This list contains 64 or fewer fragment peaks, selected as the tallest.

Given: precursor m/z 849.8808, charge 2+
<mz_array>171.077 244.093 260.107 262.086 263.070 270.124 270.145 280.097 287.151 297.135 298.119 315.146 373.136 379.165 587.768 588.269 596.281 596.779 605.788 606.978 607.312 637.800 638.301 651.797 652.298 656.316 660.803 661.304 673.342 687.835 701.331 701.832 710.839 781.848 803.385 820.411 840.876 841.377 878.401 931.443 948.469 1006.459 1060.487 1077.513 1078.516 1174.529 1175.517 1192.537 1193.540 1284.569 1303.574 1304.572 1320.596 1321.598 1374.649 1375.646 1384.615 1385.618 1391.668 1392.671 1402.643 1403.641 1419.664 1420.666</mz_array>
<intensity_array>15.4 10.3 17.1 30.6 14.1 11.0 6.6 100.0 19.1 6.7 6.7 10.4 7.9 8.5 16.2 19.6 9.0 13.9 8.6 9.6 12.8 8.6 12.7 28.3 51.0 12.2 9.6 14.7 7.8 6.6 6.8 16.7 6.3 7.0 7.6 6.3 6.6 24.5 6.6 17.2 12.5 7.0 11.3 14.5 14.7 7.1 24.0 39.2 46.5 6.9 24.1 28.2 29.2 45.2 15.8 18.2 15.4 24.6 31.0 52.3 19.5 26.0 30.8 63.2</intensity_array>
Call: QWTTRFQEDQVC(+57.02)T
Estimated confidence: very strong, 99%
Protein match: Zinc-regulated GTPase metalloprotein activator 1A (ZNG1A, Q9BRT8) | Residues: 383-395 | Observed mass: 1697.747 Da
Fragment annotation: {"244.09": "DQ internal", "260.11": "VC(+57.02) internal", "262.09": "y2-H2O", "280.10": "y2", "287.15": "a2", "297.14": "b2-H2O", "298.12": "b2-NH3", "315.15": "b2", "373.14": "QED internal", "379.17": "y3", "587.77": "b9-H2O²⁺", "588.27": "b9-H2O²⁺ 13C", "651.80": "b10-H2O²⁺", "656.32": "b5-NH3", "660.80": "b10²⁺", "661.30": "b10²⁺ 13C", "673.34": "b5", "701.33": "b11-H2O²⁺", "803.39": "b6-NH3", "820.41": "b6", "840.88": "parent-H2O²⁺", "931.44": "b7-NH3", "948.47": "b7", "1060.49": "b8-NH3", "1077.51": "b8", "1078.52": "b8 13C", "1174.53": "b9-H2O", "1175.52": "b9-NH3", "1192.54": "b9", "1193.54": "b9 13C", "1303.57": "b10-NH3", "1304.57": "b10-NH3 13C", "1320.60": "b10", "1321.60": "b10 13C", "1384.62": "y11", "1385.62": "y11 13C", "1391.67": "a11", "1392.67": "a11 13C", "1402.64": "b11-NH3", "1403.64": "b11-NH3 13C", "1419.66": "b11"}

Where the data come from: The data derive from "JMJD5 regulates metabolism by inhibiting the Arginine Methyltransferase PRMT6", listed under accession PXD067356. Species in the dataset: Homo sapiens and Mus musculus. Proteolysis was carried out with trypsin. Spectra were recorded on Orbitrap Fusion Lumos using HCD fragmentation.